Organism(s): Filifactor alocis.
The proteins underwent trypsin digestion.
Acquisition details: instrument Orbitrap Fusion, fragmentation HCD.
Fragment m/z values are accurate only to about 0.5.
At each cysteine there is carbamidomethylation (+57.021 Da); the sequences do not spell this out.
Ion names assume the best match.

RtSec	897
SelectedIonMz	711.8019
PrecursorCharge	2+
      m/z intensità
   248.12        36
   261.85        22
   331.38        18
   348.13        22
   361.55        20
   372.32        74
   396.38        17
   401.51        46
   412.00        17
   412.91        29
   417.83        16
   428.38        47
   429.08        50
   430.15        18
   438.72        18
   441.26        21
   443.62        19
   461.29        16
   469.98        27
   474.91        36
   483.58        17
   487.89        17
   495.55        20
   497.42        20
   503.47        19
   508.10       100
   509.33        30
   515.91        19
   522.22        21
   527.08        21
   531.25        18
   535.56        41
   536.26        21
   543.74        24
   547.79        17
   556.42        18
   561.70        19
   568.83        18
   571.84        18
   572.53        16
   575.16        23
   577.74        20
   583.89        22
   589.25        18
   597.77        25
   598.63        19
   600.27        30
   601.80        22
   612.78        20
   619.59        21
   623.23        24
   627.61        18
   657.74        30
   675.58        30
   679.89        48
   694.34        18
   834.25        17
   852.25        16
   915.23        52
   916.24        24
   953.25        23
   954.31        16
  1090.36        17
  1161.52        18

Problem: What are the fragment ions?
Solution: y2 (248.12), y4 (508.10), y5 (623.23), y7 (852.25), y8 (953.25), y9 (1090.36), y10 (1161.52), b2 (261.85), b4 (469.98), b8 (915.23), y7-18 (834.25), b8 isotope (916.24), y8 isotope (954.31)

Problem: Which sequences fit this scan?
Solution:
* NM[Oxidation]AHTNDDPYTK	99%

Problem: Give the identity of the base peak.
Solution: The peak at m/z 508.10 is y4: the last 4 residues (PYTK), charge 1+.

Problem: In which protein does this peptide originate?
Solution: Poly(3-hydroxyalkanoate) polymerase subunit PhaE (phaE, D6GU10), residues 26 to 37.